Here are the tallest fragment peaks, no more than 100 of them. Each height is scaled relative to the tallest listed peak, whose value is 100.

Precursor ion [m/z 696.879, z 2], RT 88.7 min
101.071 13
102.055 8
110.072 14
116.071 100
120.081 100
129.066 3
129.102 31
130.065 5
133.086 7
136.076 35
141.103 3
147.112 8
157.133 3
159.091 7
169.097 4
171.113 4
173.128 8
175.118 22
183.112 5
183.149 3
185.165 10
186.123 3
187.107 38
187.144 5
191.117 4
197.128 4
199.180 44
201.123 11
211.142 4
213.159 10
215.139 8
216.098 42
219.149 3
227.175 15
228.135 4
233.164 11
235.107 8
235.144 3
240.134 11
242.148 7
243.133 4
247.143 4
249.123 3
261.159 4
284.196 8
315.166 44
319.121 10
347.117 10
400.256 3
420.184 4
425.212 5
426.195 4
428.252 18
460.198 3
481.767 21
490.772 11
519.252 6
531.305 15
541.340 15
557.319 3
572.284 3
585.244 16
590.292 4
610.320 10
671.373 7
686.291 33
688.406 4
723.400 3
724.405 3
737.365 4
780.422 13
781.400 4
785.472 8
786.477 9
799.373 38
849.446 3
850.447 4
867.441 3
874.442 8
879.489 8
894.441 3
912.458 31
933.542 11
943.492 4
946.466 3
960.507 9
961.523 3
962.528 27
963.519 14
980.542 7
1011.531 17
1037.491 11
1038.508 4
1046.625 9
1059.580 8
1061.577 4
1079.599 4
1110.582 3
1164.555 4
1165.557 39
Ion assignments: 116.071 = y1 | 187.107 = y2 | 216.098 = b2 | 315.166 = b3 | 428.252 = b4 | 541.340 = b5 | 688.406 = b6 | 960.507 = b9 | 1059.580 = b10 | 169.097 = y2-18 | 1061.577 = y10-17 | 671.373 = b6-17 | 943.492 = b9-17 | 400.256 = a4 | 420.184 = FSGQ internal | 101.071 = immonium Q | 120.081 = immonium F
Likeliest peptide: TNVLLFSGQVFAP
Reliability: 99%
Theoretical neutral mass: 1391.7449 Da; Bond coverage: 9 of 12; Source protein: Serpin domain-containing protein (A0A7M7LTN3); Residues: 388-400; Organism: Nasonia vitripennis

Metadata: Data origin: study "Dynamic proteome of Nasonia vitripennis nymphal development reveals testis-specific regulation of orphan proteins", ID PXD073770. The sample was obtained from Nasonia vitripennis. The digesting enzyme was trypsin. Note that the instrument was Q Exactive HF.